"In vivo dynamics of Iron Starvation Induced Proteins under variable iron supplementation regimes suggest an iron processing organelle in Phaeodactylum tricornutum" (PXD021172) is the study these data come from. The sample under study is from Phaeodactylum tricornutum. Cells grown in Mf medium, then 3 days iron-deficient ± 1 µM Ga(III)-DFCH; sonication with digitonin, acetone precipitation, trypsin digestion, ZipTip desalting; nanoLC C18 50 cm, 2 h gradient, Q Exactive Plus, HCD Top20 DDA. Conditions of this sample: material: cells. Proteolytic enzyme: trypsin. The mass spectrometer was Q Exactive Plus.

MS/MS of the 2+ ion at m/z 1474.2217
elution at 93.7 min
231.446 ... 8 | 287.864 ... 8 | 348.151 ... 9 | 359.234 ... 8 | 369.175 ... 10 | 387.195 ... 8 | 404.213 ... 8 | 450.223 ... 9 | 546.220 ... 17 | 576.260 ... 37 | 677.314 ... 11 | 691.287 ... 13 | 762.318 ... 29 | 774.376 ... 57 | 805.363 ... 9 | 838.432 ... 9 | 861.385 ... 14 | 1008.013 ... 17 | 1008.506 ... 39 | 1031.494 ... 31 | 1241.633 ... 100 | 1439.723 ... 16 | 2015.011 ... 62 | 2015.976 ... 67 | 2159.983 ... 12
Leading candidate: AFESELGAQPPLGFFDPLGLVADGDQEK (0.90)
Theoretical neutral mass: 2946.4287 Da
Precursor error: +0.0 ppm
Protein's organism: Phaeodactylum tricornutum
Order taken from the database: A1-E3, S4-L6, G7-A8, P10-D16, P17-L18, G19-L20, G24-D25, Q26-K28
Marked peaks: 348.151 (b(3)); 404.213 (y(3)); 546.220 (b(5)-H2O); 576.260 (y(5)); 677.314 (b(6)); 691.287 (y(6)); 762.318 (y(7)); 805.363 (b(8)); 861.385 (y(8)); 1008.013 (y(19)++); 1008.506 (y(19)++ iso1); 1031.494 (y(10)); 1241.633 (y(12)); 2015.011 (y(19))